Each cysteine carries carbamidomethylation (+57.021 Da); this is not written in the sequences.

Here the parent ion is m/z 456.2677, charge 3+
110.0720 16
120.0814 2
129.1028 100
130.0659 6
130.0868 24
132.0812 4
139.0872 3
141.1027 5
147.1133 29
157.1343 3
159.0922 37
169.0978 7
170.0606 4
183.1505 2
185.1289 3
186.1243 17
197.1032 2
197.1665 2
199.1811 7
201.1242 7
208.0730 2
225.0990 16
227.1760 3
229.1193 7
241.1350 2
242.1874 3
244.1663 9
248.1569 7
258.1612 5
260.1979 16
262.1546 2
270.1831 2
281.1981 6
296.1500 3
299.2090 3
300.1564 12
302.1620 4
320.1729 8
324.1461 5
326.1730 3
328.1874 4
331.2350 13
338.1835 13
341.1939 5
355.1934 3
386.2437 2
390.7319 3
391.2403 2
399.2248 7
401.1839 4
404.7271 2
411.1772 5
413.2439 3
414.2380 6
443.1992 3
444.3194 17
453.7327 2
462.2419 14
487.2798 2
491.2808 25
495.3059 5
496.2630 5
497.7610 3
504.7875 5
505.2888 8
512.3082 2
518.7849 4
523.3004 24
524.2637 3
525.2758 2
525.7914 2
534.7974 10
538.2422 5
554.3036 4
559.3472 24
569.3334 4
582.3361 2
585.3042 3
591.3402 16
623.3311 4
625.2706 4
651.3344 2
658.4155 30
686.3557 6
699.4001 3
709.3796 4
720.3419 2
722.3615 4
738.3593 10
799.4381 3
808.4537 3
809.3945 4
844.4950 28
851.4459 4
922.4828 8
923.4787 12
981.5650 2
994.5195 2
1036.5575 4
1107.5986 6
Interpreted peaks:
  110.0720 imm. H
  129.1028 y1-H2O
  130.0868 y1-NH3
  141.1027 b3-H2O++
  147.1133 y1
  157.1343 internal IA-CO
  159.0922 imm. W
  169.0978 b2-NH3
  185.1289 internal IA
  186.1243 b2
  197.1032 internal SH-CO
  201.1242 internal LS
  225.0990 internal SH
  229.1193 internal DI
  242.1874 y2-H2O
  260.1979 y2
  262.1546 b5++
  281.1981 b3-H2O
  296.1500 internal HW-CO
  299.2090 b3
  300.1564 internal DIA
  320.1729 internal LSH-H2O
  324.1461 internal HW
  328.1874 internal VDI
  331.2350 y3
  338.1835 internal LSH
  355.1934 b6++
  386.2437 b4
  399.2248 internal VDIA
  401.1839 internal WVD
  404.7271 b7++
  411.1772 internal SHW
  413.2439 internal DIAL
  414.2380 y7-NH3++
  444.3194 y4
  453.7327 b8-NH3++
  462.2419 b8++
  491.2808 y8++
  495.3059 a5
  505.2888 b5-H2O
  518.7849 b9++
  523.3004 b5
  524.2637 internal LSHW
  525.7914 y9-H2O++
  534.7974 y9++
  538.2422 internal HWVD
  554.3036 b10++
  559.3472 y5
  582.3361 y10-H2O++
  591.3402 y10++
  658.4155 y6
  709.3796 b6
  808.4537 b7
  844.4950 y7
  923.4787 b8
  1036.5575 b9
  1107.5986 b10
Peptide call: GKLSHWVDIALK (99%)
Error: +3.2 ppm
Intensity explained: 80%
Cleavages seen: 10 of 11
From protein: tRNA:m(4)X modification enzyme TRM13 homolog (TRMT13, Q9NUP7)
Taxon: Homo sapiens
Precursor neutral mass: 1365.781 Da

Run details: In terms of species, the sample is from Homo sapiens. The proteins were cleaved with trypsin. The technique used to fragment the peptides was HCD.